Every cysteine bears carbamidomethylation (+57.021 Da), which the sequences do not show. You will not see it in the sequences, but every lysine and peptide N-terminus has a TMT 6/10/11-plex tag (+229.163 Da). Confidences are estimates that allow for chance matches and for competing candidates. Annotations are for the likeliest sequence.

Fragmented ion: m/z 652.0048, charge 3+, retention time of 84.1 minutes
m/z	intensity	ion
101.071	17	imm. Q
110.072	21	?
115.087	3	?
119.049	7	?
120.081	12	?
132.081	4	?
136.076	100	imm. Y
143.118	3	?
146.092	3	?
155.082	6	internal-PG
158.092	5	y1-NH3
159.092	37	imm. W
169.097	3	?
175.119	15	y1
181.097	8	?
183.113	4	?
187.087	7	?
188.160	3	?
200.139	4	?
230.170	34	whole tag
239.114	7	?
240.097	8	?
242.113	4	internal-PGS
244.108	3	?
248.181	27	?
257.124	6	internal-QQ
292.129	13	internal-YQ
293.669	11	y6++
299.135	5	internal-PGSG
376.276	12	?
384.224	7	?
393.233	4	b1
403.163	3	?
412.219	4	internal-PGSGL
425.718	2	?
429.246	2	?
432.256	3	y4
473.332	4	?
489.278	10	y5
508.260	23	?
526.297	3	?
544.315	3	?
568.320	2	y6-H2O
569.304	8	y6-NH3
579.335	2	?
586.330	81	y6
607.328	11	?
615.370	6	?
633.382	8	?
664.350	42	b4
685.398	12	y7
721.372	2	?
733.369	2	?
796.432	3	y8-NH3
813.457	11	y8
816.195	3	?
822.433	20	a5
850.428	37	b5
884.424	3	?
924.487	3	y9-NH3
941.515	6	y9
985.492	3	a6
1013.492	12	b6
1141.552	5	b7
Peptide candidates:
- YGVDWYQQVPGSGLR	99%
Mods: only the fixed ones
Calculated monoisotopic mass: 1952.9948 Da
Error: -1.1 ppm
Explained intensity: 70%
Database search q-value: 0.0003
Source protein: Ig lamda chain variable region (A0A6B9SDW4)
Location: 34-48

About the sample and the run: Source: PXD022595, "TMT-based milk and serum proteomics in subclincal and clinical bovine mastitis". Sample source (organism): Bos taurus. BCA protein assay; 35 µg protein reduced (DTT), alkylated (IAA), acetone-precipitated, trypsin-digested; TMT sixplex labelling with pooled internal standard; DDA LC-MS/MS on Q Exactive. Sample conditions: material: serum. Cleaved with trypsin. Instrument used: Q Exactive.